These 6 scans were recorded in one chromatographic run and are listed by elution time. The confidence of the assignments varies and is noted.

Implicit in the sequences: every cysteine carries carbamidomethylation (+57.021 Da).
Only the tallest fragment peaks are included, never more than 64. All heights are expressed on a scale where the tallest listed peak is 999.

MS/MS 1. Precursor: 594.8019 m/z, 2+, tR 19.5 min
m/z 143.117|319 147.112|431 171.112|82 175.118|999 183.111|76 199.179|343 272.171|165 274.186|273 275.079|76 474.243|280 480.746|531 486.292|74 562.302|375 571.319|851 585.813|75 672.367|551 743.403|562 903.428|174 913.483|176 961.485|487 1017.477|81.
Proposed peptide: AVNCATPAEVR via the M+1 peak
Posterior probability: 0.99
Formula: C48H82N16O17S | Calculated mass: 1186.5765 Da
Peak labels:
m/z 143.117|319[a2] 147.112|431[?] 171.112|82[b2] 175.118|999[y1] 183.111|76[?] 199.179|343[?] 272.171|165[?] 274.186|273[y2] 275.079|76[NC internal] 474.243|280[?] 480.746|531[?] 486.292|74[?] 562.302|375[?] 571.319|851[y5] 585.813|75[?] 672.367|551[y6] 743.403|562[y7] 903.428|174[y8] 913.483|176[?] 961.485|487[?] 1017.477|81[y9].

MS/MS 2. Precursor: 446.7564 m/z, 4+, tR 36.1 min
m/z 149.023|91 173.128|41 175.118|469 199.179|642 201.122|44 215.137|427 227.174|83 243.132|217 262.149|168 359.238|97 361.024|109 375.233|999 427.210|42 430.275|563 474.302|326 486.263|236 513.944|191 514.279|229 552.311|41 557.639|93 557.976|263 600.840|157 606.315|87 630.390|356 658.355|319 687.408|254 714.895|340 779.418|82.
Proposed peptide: IIELDKNRN[+0.9840]NVVLSR
Posterior probability: 0.50
Next best: IIELDKN[+0.9840]RNNVVLSR [0.35]; IIELDKNRNN[+0.9840]VVLSR [0.10]
These differ only in where the modification sits.
Peak labels for the leading candidate:
m/z 149.023|91[?] 173.128|41[LS-CO internal] 175.118|469[y1] 199.179|642[a2] 201.122|44[LS internal] 215.137|427[IE-CO internal] 227.174|83[b2] 243.132|217[IE internal] 262.149|168[y2] 359.238|97[?] 361.024|109[?] 375.233|999[y3] 427.210|42[?] 430.275|563[?] 474.302|326[y4] 486.263|236[?] 513.944|191[?] 514.279|229[?] 552.311|41[?] 557.639|93[y14+++] 557.976|263[?] 600.840|157[y10++] 606.315|87[b10++] 630.390|356[?] 658.355|319[y11++] 687.408|254[y6] 714.895|340[y12++] 779.418|82[y13++].

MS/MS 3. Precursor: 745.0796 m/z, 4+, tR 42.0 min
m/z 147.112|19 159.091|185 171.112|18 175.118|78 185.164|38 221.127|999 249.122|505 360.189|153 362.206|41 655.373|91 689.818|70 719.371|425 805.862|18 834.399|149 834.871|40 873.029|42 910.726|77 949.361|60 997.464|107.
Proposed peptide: TFICSEKEEDAGPTNNWYDPAEM[+15.9949]KK via the M+1 peak
Posterior probability: 0.35
Next best: TFICSEKEEDAGPTN[+0.9840]NWYDPAEM[+15.9949]KK [0.25]; TFICSEKEEDAGPTNN[+0.9840]WYDPAEM[+15.9949]KK [0.25]
A deamidated peptide is hard to tell from a heavier isotope of the unmodified one.
Peak labels for the leading candidate:
m/z 147.112|19[y1] 159.091|185[imm. W] 171.112|18[?] 175.118|78[?] 185.164|38[?] 221.127|999[a2] 249.122|505[b2] 360.189|153[y6++] 362.206|41[b3] 655.373|91[y6-CH4SO] 689.818|70[?] 719.371|425[y6] 805.862|18[?] 834.399|149[y7] 834.871|40[?] 873.029|42[?] 910.726|77[?] 949.361|60[?] 997.464|107[y8].

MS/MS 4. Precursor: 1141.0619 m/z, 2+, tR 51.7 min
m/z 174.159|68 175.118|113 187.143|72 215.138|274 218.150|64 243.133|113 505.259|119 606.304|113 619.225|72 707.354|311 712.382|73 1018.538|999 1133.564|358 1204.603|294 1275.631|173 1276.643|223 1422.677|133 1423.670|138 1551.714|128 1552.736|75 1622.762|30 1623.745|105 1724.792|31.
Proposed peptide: TLLETTAQ[+0.9840]M[+15.9949]AADPTLTTSAQ[+0.9840]AK
Posterior probability: 0.90
Next best: TLLETTAQM[+15.9949]AADPTLTTSAQ[+0.9840]AK via the M+1 peak [0.05]
A deamidated peptide is hard to tell from a heavier isotope of the unmodified one.
Formula: C95H161N23O39S | Calculated mass: 2280.1043 Da
Peak labels for the leading candidate:
m/z 174.159|68[?] 175.118|113[?] 187.143|72[a2] 215.138|274[b2] 218.150|64[y2] 243.133|113[LE internal] 505.259|119[y5] 606.304|113[y6] 619.225|72[?] 707.354|311[y7] 712.382|73[b7-H2O] 1018.538|999[y10] 1133.564|358[y11] 1204.603|294[y12] 1275.631|173[y13] 1276.643|223[y13 isotope] 1422.677|133[y14] 1423.670|138[y14 isotope] 1551.714|128[y15] 1552.736|75[?] 1622.762|30[y16] 1623.745|105[?] 1724.792|31[?].

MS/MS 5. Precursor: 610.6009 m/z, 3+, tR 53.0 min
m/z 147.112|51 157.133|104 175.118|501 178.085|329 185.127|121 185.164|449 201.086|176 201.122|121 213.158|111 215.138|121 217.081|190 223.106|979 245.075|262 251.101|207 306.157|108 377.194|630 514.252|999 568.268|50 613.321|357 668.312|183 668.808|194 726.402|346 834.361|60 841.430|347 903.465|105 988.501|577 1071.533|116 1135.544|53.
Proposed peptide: YSN[+0.9840]DAEM[+15.9949]FELVHAMR
Posterior probability: 0.70
Next best: YSNDAEM[+15.9949]FELVHAMR via the M+1 peak [0.20]
A deamidated peptide is hard to tell from a heavier isotope of the unmodified one.
Peak labels for the leading candidate:
m/z 147.112|51[?] 157.133|104[?] 175.118|501[y1] 178.085|329[?] 185.127|121[?] 185.164|449[LV-CO internal] 201.086|176[AE internal] 201.122|121[?] 213.158|111[LV internal] 215.138|121[?] 217.081|190[?] 223.106|979[a2] 245.075|262[?] 251.101|207[b2] 306.157|108[y2] 377.194|630[y3] 514.252|999[y4] 568.268|50[?] 613.321|357[y5] 668.312|183[?] 668.808|194[?] 726.402|346[y6] 834.361|60[?] 841.430|347[?] 903.465|105[?] 988.501|577[?] 1071.533|116[?] 1135.544|53[?].

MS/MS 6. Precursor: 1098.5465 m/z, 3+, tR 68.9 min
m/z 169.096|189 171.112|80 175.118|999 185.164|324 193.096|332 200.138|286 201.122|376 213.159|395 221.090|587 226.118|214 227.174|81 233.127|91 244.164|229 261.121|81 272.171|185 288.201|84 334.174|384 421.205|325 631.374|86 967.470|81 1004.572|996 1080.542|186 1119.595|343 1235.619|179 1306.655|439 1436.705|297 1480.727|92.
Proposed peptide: GYLSPYFVTDADRM[+15.9949]EAVLEDPYILINSGK via the M+1 peak
Posterior probability: 0.90
Formula: C149H226N34O48S | Calculated mass: 3291.6009 Da
Peak labels:
m/z 169.096|189[?] 171.112|80[AV internal] 175.118|999[?] 185.164|324[VL-CO internal] 193.096|332[a2] 200.138|286[?] 201.122|376[LS internal] 213.159|395[VL internal] 221.090|587[b2] 226.118|214[?] 227.174|81[IL internal] 233.127|91[PY-CO internal] 244.164|229[?] 261.121|81[PY internal] 272.171|185[?] 288.201|84[?] 334.174|384[b3] 421.205|325[b4] 631.374|86[y6] 967.470|81[?] 1004.572|996[y9] 1080.542|186[?] 1119.595|343[y10] 1235.619|179[?] 1306.655|439[y23++] 1436.705|297[y25++] 1480.727|92[?].

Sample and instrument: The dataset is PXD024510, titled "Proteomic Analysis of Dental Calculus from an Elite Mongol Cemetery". Sample details: organism: Homo sapiens; material: dental calculus (archaeological); extract: SP3 protein extraction, trypsin digest. Cleaved with trypsin. What were the spectra measured on? Q Exactive.